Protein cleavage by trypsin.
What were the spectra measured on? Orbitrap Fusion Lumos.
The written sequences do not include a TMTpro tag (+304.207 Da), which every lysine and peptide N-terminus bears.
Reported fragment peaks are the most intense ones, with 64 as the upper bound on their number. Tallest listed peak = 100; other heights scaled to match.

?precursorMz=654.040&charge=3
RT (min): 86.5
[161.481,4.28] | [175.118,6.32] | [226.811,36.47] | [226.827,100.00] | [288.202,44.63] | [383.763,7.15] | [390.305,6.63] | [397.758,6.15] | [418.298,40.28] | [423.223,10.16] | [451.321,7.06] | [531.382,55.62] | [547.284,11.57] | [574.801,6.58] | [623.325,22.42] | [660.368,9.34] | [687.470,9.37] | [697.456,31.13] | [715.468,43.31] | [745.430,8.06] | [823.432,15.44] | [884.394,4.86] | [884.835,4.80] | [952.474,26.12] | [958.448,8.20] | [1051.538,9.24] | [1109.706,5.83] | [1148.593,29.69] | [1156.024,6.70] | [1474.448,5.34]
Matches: {"LLPSPPVEYLSGDIR": "secure, 99%"}
Modified residues: only the fixed ones
Formula: C84[13C]7H147N19[15N]2O26
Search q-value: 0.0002
Precursor neutral mass: 1959.098 Da
Stretches of unproven order: P3-S4, S11-D13
Peak annotations: 175.118 (y1), 288.202 (y2), 390.305 (a1), 418.298 (b1), 423.223 (int PPVE), 531.382 (b2), 547.284 (y5), 574.801 (y10++), 623.325 (y11++), 660.368 (y6), 687.470 (a4), 697.456 (b4-H2O), 715.468 (b4), 823.432 (y7), 952.474 (y8), 1051.538 (y9), 1148.593 (y10)